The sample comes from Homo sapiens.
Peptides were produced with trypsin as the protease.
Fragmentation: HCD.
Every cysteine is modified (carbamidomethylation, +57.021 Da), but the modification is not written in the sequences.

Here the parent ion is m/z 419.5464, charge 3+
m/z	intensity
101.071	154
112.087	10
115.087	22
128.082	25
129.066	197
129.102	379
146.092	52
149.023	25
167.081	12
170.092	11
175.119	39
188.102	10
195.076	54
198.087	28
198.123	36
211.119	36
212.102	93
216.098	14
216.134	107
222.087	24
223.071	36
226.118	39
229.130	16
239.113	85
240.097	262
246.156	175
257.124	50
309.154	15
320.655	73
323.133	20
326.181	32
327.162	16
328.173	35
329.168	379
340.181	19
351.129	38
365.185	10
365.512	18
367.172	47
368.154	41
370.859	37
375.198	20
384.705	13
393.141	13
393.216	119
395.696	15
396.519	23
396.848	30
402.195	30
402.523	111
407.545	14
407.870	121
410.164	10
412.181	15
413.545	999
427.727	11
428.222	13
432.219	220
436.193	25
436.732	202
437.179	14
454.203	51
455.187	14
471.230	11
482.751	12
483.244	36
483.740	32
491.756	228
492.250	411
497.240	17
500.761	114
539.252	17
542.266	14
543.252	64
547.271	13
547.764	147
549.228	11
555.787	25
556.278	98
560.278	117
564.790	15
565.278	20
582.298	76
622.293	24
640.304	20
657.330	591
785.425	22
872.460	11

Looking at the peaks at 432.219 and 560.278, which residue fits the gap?
That is a gap of 128.059, so it matches glutamine (Q) (residue mass 128.059).

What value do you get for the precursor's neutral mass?
(m/z − 1.00728) × 3 = 1255.617 Da.

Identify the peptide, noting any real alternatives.
1. QQQSKPQGEAR (90%)

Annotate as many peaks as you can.
a1 = 101.071, Imm-R-NH3 = 112.087, y1 = 175.119, y3 2+ = 188.102, int(QS-H2O) = 198.087, int(PQ-CO) = 198.123, int(QS) = 216.098, int(SK) = 216.134, int(PQ) = 226.118, a2 = 229.130, b2-H2O = 239.113, b2-NH3 = 240.097, y2 = 246.156, b2 = 257.124, y6-NH3 2+ = 320.655, y6 2+ = 329.168, b6-H2O 2+ = 340.181, b3-H2O = 367.172, b3-NH3 = 368.154, y3 = 375.198, y7-NH3 2+ = 384.705, y7 2+ = 393.216, int(PQGE) = 412.181, precursor-H2O 3+ = 413.545, y8-H2O 2+ = 427.727, y8-NH3 2+ = 428.222, y4 = 432.219, y8 2+ = 436.732, b4-H2O = 454.203, b4-NH3 = 455.187, y9-H2O 2+ = 491.756, y9-NH3 2+ = 492.250, b9-H2O 2+ = 497.240, y9 2+ = 500.761, y5-H2O = 542.266, y5-NH3 = 543.252, y10-H2O 2+ = 555.787, y10-NH3 2+ = 556.278, y5 = 560.278, y10 2+ = 564.790, b5-H2O = 582.298, y6-NH3 = 640.304, y6 = 657.330, y7 = 785.425, y8 = 872.460

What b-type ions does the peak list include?
b2.